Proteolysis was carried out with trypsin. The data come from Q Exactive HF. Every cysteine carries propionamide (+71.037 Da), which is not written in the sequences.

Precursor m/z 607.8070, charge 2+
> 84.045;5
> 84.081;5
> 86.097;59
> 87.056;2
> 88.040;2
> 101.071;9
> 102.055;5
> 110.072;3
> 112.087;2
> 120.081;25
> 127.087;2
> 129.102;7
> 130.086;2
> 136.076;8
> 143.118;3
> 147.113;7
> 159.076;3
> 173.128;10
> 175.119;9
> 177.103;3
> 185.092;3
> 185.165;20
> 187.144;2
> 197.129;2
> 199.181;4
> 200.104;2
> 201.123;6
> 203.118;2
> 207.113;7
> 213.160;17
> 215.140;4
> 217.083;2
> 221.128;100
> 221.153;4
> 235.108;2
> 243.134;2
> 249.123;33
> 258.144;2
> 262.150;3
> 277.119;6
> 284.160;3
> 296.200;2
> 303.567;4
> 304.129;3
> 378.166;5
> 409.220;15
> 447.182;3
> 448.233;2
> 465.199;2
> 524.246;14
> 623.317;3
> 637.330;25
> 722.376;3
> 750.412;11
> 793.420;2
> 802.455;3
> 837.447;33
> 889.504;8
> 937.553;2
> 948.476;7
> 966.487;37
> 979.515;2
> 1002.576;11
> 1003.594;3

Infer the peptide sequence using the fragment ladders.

At charge 2+, a precursor m/z of 607.8070 gives a neutral mass of 1213.599 Da.

Beginning at water plus a proton (19.018), read the y ions from the C-terminus:
y1 175.119: +156.101 = R
y2 262.150: +87.031 = S
y3 409.220: +147.070 = F
y4 524.246: +115.026 = D
y5 637.330: +113.084 = L/I
y6 750.412: +113.082 = L/I
y7 837.447: +87.035 = S
y8 966.487: +129.040 = E
From the last y ion up to MH+: 248.12 = maybe F + T; order not shown

The b ions, taken from the N-terminus, build up from a proton (1.007):
b2 249.123: +248.116 = maybe F + T; order not shown
b3 378.166: +129.043 = E
b4 465.199: +87.033 = S

Together the steps give [248.116]ESLLDFSR, with each open stretch written as its mass. Any L could be I.

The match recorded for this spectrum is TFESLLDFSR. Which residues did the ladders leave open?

The gap of 248.116 is TF, calculated 248.116.
Whole peptide: calculated 1213.598 Da, measured 1213.599.

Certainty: almost certain
Matched peaks: 84.045 -> Imm-E-H2O; 86.097 -> Imm-L/I; 88.040 -> Imm-D; 102.055 -> Imm-E; 112.087 -> Imm-R-NH3; 120.081 -> Imm-F; 173.128 -> internal SL-CO; 175.119 -> y1+; 201.123 -> internal SL; 207.113 -> internal FS-CO; 217.083 -> internal ES; 221.128 -> a2+; 235.108 -> internal FS; 249.123 -> b2+; 262.150 -> y2+; 277.119 -> internal FE; 378.166 -> b3+; 409.220 -> y3+; 447.182 -> b4-H2O+; 465.199 -> b4+; 524.246 -> y4+; 637.330 -> y5+; 750.412 -> y6+; 837.447 -> y7+; 948.476 -> y8-H2O+; 966.487 -> y8+